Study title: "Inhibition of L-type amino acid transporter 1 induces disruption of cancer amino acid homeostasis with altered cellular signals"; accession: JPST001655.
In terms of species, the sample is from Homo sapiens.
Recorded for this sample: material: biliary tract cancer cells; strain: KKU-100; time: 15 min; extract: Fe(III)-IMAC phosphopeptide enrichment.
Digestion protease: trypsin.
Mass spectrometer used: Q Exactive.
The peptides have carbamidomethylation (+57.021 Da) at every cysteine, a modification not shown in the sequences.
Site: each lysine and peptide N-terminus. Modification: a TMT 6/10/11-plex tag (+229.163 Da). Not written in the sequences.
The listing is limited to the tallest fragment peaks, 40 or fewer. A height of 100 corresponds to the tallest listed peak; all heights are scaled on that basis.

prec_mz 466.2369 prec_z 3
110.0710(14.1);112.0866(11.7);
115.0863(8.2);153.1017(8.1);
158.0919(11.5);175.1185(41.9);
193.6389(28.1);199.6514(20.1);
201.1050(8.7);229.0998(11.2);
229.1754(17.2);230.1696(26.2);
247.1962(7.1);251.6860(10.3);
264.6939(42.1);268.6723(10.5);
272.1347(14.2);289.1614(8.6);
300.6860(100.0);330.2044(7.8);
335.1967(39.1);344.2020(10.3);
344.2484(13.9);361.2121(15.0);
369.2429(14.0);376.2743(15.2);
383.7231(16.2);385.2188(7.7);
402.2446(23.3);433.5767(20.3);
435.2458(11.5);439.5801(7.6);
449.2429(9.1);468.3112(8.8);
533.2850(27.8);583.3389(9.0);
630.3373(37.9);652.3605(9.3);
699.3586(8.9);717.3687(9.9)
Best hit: RVDS[Phospho]PMLNR
Probability: 99%
Share of listed intensity explained: 65%
Bonds covered: 7 of 8
Source protein: Serine/threonine-protein kinase BRSK2 (BRSK2, Q8IWQ3)
Location: 364-372
Taxon: Homo sapiens
Stretches of unproven order: V2-D3
Peaks accounted for: 112.0866 (imm. R-17) | 158.0919 (y(1)-17) | 175.1185 (y(1)) | 193.6389 (b(1)^2) | 201.1050 (internal PM-28) | 229.0998 (internal PM) | 230.1696 (whole tag) | 272.1347 (y(2)-17) | 289.1614 (y(2)) | 300.6860 (b(3)^2) | 335.1967 (b(4)-98^2) | 383.7231 (b(5)-98^2) | 385.2188 (y(3)-17) | 402.2446 (y(3)) | 433.5767 (precursor-98^3) | 449.2429 (b(6)-98^2) | 468.3112 (b(2)-17) | 533.2850 (y(4)) | 583.3389 (b(3)-17) | 630.3373 (y(5)) | 699.3586 (y(6)-98)